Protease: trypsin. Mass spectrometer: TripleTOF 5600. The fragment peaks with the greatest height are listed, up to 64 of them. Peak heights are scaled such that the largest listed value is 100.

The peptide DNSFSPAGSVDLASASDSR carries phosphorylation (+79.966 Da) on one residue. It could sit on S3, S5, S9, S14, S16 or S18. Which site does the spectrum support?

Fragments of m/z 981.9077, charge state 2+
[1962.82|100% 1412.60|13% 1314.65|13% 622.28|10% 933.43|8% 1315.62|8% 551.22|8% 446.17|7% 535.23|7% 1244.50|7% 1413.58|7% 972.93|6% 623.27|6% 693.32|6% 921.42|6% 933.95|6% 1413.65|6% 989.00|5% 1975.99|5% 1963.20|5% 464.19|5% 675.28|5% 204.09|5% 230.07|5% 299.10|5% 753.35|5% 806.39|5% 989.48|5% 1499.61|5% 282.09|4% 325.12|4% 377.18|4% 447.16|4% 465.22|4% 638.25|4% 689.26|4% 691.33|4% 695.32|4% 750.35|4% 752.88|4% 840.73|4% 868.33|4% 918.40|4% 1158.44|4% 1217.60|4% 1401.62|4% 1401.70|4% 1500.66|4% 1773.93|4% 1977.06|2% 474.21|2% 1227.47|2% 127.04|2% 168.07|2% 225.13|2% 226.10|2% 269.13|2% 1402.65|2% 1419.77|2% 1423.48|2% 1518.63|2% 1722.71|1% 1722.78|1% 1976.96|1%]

The modification is assigned to S9: DNSFSPAGS[Phospho]VDLASASDSR. S9 accounts for y12 at 1244.50 and y14 at 1412.60, which S5 cannot do. Putting the modification on S9 matches y6 at 622.28, y7 at 693.32 and y9 at 921.42; putting it on S14 does not. The observation of y12 at 1244.50 and y14 at 1412.60 is consistent with S9 and inconsistent with S3.

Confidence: 99%
Peak identities: {"b2": 230.07, "b3-H2O": 299.10, "y3": 377.18, "b4-H2O": 446.17, "b4-NH3": 447.16, "y6": 622.28, "y7": 693.32, "y8": 806.39, "y9": 921.42, "y13-H3PO4": 1217.60, "y12-NH3": 1227.47, "y12": 1244.50, "y14-H3PO4": 1314.65, "b15-H3PO4": 1401.62, "y14": 1412.60, "b15": 1499.61}